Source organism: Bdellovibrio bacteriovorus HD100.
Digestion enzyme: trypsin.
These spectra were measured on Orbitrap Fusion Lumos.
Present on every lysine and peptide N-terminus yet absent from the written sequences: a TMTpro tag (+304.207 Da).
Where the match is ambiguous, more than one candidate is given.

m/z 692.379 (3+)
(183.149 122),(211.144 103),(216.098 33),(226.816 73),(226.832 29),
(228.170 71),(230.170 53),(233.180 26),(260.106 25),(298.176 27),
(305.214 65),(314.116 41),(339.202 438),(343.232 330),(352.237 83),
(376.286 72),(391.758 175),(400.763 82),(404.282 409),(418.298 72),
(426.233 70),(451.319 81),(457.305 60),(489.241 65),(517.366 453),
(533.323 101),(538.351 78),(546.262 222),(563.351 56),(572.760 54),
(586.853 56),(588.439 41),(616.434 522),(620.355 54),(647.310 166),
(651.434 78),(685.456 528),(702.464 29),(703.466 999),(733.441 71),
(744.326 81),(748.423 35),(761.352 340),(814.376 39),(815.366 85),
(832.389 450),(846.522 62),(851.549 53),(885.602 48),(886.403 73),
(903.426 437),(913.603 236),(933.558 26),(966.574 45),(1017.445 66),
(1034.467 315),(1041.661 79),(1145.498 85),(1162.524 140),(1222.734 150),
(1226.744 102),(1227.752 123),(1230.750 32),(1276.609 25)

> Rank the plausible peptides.
VIVSPLQMAANTGGQER
Conf.: 99%

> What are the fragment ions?
703.47 [b4], 685.46 [b4-H2O], 616.43 [b3], 517.37 [b2], 832.39 [y8], 339.20 [internal PLQ], 903.43 [y9], 404.28 [b1], 761.35 [y7], 1034.47 [y10], 913.60 [b6], 546.26 [y5], 647.31 [y6], 1162.52 [y11], 183.15 [internal PL-CO], 211.14 [internal PL], 815.37 [y8-NH3], 1145.50 [y11-NH3], 744.33 [y7-NH3], 1041.66 [b7], 886.40 [y9-NH3], 376.29 [a1], 426.23 [internal SPLQ], 1017.45 [y10-NH3], 305.21 [intact tag], 489.24 [y4], 572.76 [y11-H2O++], 885.60 [a6], 588.44 [a3], 814.38 [y8-H2O], 216.10 [internal NT], 298.18 [internal SPL], 260.11 [internal QM]
Likely co-fragmented peptide: LDSILSK [z=2] - 451.32 [y1], 533.32 [b2], 538.35 [y2], 620.36 [b3], 651.43 [y3], 733.44 [b4], 846.52 [b5], 851.55 [y5], 933.56 [b6], 966.57 [y6]